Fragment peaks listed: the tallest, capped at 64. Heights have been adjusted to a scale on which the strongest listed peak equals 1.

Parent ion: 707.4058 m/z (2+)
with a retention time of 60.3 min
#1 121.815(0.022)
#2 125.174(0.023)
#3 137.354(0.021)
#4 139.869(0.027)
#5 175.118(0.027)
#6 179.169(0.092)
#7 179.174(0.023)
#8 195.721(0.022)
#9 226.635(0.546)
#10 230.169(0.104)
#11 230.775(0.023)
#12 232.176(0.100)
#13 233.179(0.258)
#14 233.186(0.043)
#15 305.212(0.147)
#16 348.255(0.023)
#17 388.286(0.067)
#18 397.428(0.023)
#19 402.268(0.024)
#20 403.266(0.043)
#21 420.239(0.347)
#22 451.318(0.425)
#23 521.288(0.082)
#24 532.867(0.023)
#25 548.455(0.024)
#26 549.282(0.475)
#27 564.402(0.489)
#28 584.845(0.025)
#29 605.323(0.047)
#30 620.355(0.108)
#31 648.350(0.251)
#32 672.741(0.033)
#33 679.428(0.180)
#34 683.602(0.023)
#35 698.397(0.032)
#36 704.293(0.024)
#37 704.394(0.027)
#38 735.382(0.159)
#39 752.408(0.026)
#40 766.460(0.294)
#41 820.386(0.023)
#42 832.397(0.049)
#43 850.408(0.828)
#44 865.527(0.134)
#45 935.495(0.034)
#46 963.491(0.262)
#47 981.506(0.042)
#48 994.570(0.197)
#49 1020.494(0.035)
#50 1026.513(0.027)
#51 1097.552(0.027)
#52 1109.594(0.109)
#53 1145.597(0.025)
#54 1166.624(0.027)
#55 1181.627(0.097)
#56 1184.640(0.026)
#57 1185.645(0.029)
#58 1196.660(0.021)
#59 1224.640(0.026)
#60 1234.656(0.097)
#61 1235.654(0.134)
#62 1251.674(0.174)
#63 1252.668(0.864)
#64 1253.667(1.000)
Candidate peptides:
  (+304.21)-DEVSDLK(+304.21) (very strong)
Modifications: a TMTpro tag on the N-terminus and a TMTpro tag on K7
Formula: C49[13C]14H106N10[15N]4O21
Precursor error: -2.7 ppm
Backbone bonds with an ion: 6 of 6
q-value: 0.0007
Marked peaks: 850.408 b5, 564.402 y2, 549.282 b2, 451.318 y1, 420.239 b1, 766.460 y4, 963.491 b6, 648.350 b3, 994.570 y6, 679.428 y3, 735.382 b4, 305.212 whole tag, 865.527 y5, 620.355 a3, 521.288 a2, 832.397 b5-H2O, 935.495 a6, 698.397 precursor-H2O^2

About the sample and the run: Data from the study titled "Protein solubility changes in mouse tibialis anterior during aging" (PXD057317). The sample originates from Mus musculus. Recorded for this sample: material: tibialis anterior muscle; fraction: 42. Digestion: trypsin. Fragmentation: HCD; instrument: Orbitrap Exploris 480.